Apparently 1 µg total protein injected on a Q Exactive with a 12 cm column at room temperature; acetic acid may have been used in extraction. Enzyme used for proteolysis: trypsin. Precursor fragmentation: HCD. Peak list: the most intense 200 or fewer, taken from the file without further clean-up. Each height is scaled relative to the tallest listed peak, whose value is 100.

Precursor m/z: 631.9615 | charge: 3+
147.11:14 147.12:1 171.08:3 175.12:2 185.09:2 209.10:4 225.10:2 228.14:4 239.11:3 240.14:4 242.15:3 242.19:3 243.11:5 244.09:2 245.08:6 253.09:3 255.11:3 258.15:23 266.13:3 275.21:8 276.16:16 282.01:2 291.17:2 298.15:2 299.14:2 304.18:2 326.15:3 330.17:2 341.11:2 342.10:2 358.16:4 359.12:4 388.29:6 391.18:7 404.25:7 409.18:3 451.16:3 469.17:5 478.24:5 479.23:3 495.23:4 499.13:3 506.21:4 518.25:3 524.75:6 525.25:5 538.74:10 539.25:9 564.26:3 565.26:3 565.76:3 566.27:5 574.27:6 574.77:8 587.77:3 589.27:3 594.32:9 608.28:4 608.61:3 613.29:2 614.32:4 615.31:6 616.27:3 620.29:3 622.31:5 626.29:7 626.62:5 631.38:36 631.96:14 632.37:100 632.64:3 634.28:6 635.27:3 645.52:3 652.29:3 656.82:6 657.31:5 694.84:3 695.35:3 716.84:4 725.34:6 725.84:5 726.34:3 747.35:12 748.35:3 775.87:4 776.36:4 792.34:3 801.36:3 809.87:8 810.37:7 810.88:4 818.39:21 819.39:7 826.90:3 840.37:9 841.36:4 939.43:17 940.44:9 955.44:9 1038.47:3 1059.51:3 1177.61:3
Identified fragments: 147.11 is y1, 209.10 is internal HA, 225.10 is b3-H2O, 239.11 is internal TH, 242.15 is internal IQ, 243.11 is b3, 244.09 is internal QD, 245.08 is internal DE, 258.15 is y2-H2O, 276.16 is y2, 326.15 is b4-H2O, 359.12 is internal QDD, 391.18 is y3, 478.24 is y8(2+), 506.21 is y4, 538.74 is b11(2+), 539.25 is b11(2+) isotope, 564.26 is b6-H2O, 565.26 is b12-H2O(2+), 565.76 is b12-NH3(2+), 574.27 is b12(2+), 574.77 is b12(2+) isotope, 589.27 is y16(3+), 608.28 is y17(3+), 608.61 is y17(3+) isotope, 613.29 is y11(2+), 616.27 is y5-H2O, 626.29 is precursor-NH3(3+), 626.62 is precursor-NH3(3+) isotope, 631.96 is precursor(3+), 634.28 is y5, 656.82 is y12(2+), 657.31 is y12(2+) isotope, 694.84 is b14(2+), 695.35 is b14(2+) isotope, 716.84 is y13-NH3(2+), 725.34 is y13(2+), 725.84 is y13(2+) isotope, 747.35 is y6, 775.87 is y14(2+), 776.36 is y14(2+) isotope, 801.36 is y7-NH3, 809.87 is b16(2+), 810.37 is b16(2+) isotope, 818.39 is y7, 819.39 is y7 isotope, 840.37 is b9, 939.43 is b10, 940.44 is b10 isotope, 955.44 is y8
Peptide matches:
1) AGNTTHSGNVHAIQDDEK (secure, 99%)
Mods: none
Calculated monoisotopic mass: 1892.8613 Da
Error: +0.7 ppm
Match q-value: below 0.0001
Residues the ladder does not order: G8-N9